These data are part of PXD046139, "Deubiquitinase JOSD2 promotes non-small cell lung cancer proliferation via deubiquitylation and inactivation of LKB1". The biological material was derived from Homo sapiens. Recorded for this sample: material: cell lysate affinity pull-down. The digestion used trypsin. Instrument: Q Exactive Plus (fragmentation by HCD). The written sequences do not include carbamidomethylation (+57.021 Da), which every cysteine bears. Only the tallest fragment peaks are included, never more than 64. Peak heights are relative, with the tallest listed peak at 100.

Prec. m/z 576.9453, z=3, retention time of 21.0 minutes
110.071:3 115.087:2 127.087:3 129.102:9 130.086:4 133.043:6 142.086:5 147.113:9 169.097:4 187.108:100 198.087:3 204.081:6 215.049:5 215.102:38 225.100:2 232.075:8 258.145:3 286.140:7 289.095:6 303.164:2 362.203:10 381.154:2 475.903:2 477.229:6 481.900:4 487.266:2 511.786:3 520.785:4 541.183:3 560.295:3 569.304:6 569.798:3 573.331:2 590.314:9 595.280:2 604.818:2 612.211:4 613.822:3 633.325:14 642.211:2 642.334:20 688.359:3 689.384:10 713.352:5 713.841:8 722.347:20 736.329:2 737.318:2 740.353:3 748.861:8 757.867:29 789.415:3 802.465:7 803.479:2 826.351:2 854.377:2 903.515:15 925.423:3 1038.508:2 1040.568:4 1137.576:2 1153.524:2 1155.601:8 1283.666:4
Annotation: 147.113 y1 +K; 362.203 y3 +SQ; 477.229 y4 +D; 590.314 y5 +L; 689.384 y6 +V; 802.465 y7 +L; 903.515 y8 +T; 1040.568 y9 +H; 520.785 y9++; 1155.601 y10 +N[+0.9840]; 613.822 y11++ +A; 1283.666 y12 +G; 642.334 y12++; 722.347 y13++ +C; 481.900 y13+++; 757.867 y14++ +A; 215.102 b2 +DV; 286.140 b3 +A; 129.102 y1-H2O; 130.086 y1-NH3; 511.786 y9-H2O++; 569.304 y10-H2O++; 604.818 y11-H2O++; 633.325 y12-H2O++; 713.841 y13-NH3++; 748.861 y14-H2O++; 187.108 a2; 258.145 a3; 204.081 internal AC-CO; 232.075 internal AC; 289.095 internal ACG; 381.154 internal GAN[+0.9840]H; 110.071 imm H; 133.043 imm C(cam)
Best hit: DVACGAN[+0.9840]HTLVLDSQK
Reliability: 0.99
Also possible: none found
PTMs: deamidation on N7 | Elemental formula: C71H117N21O27S | Intensity explained: 83% | Bonds covered: 13 of 15 | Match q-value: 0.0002 | Protein: Protein RCC2 (RCC2, Q9P258) | Position in protein: 334-349 | Measured neutral mass: 1727.814 Da | Order not shown by the fragments: D1-V2, S14-Q15